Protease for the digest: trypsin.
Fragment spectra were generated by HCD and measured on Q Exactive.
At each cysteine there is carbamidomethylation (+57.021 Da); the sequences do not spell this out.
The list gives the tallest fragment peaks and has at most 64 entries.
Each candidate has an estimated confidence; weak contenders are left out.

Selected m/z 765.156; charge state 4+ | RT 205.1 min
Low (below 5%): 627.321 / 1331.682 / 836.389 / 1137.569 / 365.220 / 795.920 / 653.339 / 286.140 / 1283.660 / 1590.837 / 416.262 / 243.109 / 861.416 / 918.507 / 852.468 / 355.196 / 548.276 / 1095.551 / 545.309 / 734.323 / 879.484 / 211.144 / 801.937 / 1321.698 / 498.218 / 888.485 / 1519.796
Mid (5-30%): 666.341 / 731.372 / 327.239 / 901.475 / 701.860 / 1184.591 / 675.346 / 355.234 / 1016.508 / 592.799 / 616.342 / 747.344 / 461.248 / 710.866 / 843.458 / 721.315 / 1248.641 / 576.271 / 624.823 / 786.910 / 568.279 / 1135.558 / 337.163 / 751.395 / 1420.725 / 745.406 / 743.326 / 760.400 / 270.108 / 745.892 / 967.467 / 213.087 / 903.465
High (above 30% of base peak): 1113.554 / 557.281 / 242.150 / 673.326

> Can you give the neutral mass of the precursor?
The calculation (m/z − 1.00728) × 4 returns 3056.595 Da.

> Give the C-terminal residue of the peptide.
It is arginine (R).

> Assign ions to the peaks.
416.262: y3 +QLR
545.309: y4 +E
616.342: y5 +A
731.372: y6 +D
901.475: y8 +GI
1016.508: y9 +D
1113.554: y10 +P
557.281: y10 2+
1184.591: y11 +A
592.799: y11 2+
1283.660: y12 +V
242.150: b3 +AIG
355.234: b4 +L
1321.698: b14
801.937: b17 2+ +PAI
852.468: b18 2+ +T
1095.551: y10-H2O
548.276: y10-H2O 2+
843.458: b18-H2O 2+
327.239: a4
211.144: int. LP
213.087: int. PD
270.108: int. PDG
286.140: int. DGI
498.218: int. PDGID

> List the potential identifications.
AIGLPLFAAEGHGSPAITAVAPDGIDAEQLR (confidence 99%)

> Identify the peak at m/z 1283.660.
You are looking at y12 at m/z 1283.660, which corresponds to the last 12 residues (VAPDGIDAEQLR), charge 1+.